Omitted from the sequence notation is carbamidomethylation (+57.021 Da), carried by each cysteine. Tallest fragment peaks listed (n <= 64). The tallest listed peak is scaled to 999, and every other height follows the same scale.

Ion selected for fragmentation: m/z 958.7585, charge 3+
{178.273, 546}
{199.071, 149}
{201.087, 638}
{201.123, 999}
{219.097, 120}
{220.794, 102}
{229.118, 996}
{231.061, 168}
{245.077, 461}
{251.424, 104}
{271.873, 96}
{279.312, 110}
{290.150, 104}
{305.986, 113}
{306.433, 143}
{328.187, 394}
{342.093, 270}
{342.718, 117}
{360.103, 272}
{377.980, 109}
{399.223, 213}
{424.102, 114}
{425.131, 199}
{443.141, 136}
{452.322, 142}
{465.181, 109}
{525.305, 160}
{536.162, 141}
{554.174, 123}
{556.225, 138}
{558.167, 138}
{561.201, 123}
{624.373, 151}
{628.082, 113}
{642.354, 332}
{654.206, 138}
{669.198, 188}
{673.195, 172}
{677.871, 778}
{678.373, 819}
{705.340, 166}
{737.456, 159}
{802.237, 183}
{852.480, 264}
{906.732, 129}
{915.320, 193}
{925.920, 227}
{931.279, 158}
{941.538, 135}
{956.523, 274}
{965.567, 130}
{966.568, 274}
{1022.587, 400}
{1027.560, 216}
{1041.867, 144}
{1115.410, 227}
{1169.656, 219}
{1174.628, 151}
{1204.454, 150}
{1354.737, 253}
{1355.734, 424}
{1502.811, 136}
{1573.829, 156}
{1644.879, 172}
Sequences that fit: not identified

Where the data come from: Organisms in this study: Saccharomyces cerevisiae and Homo sapiens. The sample: extract: phosphopeptides (Fe(III)-IMAC enrichment). The instrument used was Orbitrap Fusion Lumos.